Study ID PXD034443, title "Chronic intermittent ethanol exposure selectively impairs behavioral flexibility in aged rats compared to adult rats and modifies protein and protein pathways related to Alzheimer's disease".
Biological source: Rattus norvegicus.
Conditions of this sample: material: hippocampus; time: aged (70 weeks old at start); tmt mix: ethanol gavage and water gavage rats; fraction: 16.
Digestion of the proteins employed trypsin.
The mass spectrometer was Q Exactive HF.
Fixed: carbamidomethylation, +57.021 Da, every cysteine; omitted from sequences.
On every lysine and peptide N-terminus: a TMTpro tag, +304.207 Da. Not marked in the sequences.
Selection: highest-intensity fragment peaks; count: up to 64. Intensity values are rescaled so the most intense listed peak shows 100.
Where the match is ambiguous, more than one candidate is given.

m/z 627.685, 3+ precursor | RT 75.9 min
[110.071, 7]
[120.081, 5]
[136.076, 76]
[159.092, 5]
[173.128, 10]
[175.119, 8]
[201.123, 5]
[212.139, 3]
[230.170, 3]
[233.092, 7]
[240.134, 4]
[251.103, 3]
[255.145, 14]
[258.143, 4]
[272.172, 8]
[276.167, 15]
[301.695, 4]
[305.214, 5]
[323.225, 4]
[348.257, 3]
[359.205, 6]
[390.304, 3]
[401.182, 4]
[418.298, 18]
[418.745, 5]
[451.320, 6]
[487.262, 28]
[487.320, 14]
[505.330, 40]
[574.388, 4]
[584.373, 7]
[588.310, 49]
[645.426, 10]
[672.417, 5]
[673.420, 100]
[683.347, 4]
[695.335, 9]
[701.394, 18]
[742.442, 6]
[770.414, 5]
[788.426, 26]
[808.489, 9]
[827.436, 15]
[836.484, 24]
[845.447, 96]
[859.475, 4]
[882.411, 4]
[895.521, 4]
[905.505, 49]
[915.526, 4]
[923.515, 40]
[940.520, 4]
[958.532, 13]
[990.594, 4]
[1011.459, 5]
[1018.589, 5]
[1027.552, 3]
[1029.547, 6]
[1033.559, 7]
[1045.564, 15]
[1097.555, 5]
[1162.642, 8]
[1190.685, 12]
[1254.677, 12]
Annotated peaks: 136.08 [Imm-Y], 173.13 [internal SL-CO], 175.12 [y1], 201.12 [internal SL], 233.09 [internal YS-H2O], 240.13 [internal SLG-H2O], 251.10 [internal YS], 255.15 [y2-NH3], 258.14 [internal SLG], 272.17 [y2], 305.21 [intact tag], 359.21 [y3], 390.30 [a1], 418.30 [b1], 487.26 [y5], 487.32 [b2-H2O], 505.33 [b2], 574.39 [a3], 584.37 [b3-H2O], 588.31 [y6], 645.43 [a4], 673.42 [b4], 701.39 [y7], 770.41 [y8-H2O], 788.43 [y8], 808.49 [a5], 827.44 [y9-H2O], 836.48 [b5], 845.45 [y9], 895.52 [a6], 905.51 [b6-H2O], 923.52 [b6], 940.52 [y10-H2O], 958.53 [y10], 1018.59 [b7-H2O], 1027.55 [y11-H2O], 1045.56 [y11], 1162.64 [b9-H2O]
Shortlist:
1. LSPAYSLGSLTGASPR (confidence 0.99)
Elemental formula: C77[13C]7H138N20[15N]2O26
Explained intensity: 83%
Species: Rattus norvegicus
Precursor neutral mass: 1880.033 Da
Stretches of unproven order: P3-A4, G12-A13